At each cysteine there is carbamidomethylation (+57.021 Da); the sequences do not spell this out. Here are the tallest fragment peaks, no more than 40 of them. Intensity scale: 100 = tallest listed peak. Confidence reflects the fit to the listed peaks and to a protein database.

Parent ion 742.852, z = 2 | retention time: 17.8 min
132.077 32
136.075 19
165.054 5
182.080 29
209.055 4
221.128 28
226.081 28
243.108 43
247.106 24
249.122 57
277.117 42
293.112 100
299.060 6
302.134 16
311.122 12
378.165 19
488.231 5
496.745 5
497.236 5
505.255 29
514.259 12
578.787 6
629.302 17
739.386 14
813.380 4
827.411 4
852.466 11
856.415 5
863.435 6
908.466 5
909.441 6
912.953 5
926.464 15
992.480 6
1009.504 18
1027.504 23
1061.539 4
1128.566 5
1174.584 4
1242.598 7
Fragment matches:
y1 182.080
y2 311.122
y7 856.415
y10 1128.566
y11 1242.598
b2 243.108
b6 629.302
b8 813.380
b9 926.464
b10 1027.504
b10++ 514.259
b11 1174.584
y2-H2O 293.112
b2-NH3 226.081
b9-H2O 908.466
b9-NH3 909.441
b10-H2O 1009.504
b10-H2O++ 505.255
b11-H2O++ 578.787
internal TF-CO 221.128
internal TF 249.122
internal FE 277.117
internal TFE 378.165
Imm-Y 136.075
Possible sequences:
1) NQNGKSPSITFEY, confident
Modified residues: none | Calculated monoisotopic mass: 1483.6943 Da | Intensity explained: 78% | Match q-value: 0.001 | Source protein: ADAMTS-like protein 2 (Adamtsl2, Q7TSK7) | Location: 316-328 | Organism: Mus musculus | Order not shown by the fragments: N1-Q2, G4-S6, P7-S8

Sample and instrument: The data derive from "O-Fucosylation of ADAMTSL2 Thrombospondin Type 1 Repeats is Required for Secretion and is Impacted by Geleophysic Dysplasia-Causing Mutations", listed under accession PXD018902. Biological source: Mus musculus. Sample conditions: strain: HEK293T (expression host); material: purified recombinant ADAMTSL2-Myc-6xHis protein. Protease used: chymotrypsin. Data were collected with HCD fragmentation on Q Exactive.